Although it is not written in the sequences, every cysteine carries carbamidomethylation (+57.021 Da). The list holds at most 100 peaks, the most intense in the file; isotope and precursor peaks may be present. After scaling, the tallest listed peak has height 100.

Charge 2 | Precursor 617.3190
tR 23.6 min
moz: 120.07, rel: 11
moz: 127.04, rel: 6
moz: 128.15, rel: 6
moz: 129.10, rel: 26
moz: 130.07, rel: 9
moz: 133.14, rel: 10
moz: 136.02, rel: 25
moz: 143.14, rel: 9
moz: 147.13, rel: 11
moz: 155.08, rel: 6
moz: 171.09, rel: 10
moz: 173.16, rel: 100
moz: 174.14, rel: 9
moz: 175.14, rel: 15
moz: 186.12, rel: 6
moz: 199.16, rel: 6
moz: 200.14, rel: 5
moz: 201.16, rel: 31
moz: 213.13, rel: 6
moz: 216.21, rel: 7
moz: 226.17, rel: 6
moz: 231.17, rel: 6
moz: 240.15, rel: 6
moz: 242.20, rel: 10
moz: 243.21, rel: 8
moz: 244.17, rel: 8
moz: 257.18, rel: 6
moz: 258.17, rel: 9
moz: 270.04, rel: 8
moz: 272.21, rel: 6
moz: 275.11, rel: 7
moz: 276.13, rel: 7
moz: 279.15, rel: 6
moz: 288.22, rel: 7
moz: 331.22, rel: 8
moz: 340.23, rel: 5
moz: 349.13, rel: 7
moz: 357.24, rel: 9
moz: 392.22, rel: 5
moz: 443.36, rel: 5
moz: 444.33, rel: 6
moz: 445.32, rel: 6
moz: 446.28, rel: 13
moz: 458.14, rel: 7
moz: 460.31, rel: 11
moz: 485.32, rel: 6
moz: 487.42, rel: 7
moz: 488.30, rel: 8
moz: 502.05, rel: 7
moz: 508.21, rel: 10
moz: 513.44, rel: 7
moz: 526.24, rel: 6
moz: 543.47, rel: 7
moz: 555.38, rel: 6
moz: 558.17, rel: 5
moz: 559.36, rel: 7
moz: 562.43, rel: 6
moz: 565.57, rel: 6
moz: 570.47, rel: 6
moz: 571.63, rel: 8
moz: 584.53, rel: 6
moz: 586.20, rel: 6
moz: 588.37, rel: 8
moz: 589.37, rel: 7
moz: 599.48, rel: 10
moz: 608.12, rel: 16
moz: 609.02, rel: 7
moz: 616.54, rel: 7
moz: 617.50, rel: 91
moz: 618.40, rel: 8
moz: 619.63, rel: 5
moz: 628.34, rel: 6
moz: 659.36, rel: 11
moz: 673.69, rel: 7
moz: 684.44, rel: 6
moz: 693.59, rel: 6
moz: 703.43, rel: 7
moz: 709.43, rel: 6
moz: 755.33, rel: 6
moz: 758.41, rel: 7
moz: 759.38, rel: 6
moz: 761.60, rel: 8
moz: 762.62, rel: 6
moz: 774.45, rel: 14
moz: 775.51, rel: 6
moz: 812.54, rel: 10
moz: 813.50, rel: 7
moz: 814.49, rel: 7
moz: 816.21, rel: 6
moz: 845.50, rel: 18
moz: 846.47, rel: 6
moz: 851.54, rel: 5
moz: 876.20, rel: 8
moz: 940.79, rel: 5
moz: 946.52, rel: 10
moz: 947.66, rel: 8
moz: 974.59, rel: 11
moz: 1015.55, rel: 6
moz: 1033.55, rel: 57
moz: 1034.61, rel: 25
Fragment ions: 147.13 is y1, 331.22 is y3, 588.37 is y5, 659.36 is y6, 774.45 is y7, 845.50 is y8, 946.52 is y9, 1033.55 is y10, 201.16 is b2, 288.22 is b3, 129.10 is y1-H2O, 1015.55 is y10-H2O, 628.34 is b7-H2O, 173.16 is a2, 460.31 is y4 or b5, 775.51 is y7 isotope, 846.47 is y8 isotope, 1034.61 is y10 isotope
Rank 1: TVSTADAQELAK (confidence 99%)
Molecular formula: C51H88N14O21; Calculated mass: 1232.6248 Da; Mass error: -1.1 ppm; Explained intensity: 34%; Bonds covered: 8 of 11; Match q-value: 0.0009; Source protein: small monomeric GTPase (A0A913X460); Residues: 124-135

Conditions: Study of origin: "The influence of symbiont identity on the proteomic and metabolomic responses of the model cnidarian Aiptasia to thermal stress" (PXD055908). Source species: Exaiptasia diaphana. The sample: material: host tissue fraction (symbionts removed). The protease here was trypsin. Fragment spectra were generated by HCD and measured on Orbitrap Fusion Lumos. Fragments were measured at unit resolution, so match them within 0.5 m/z.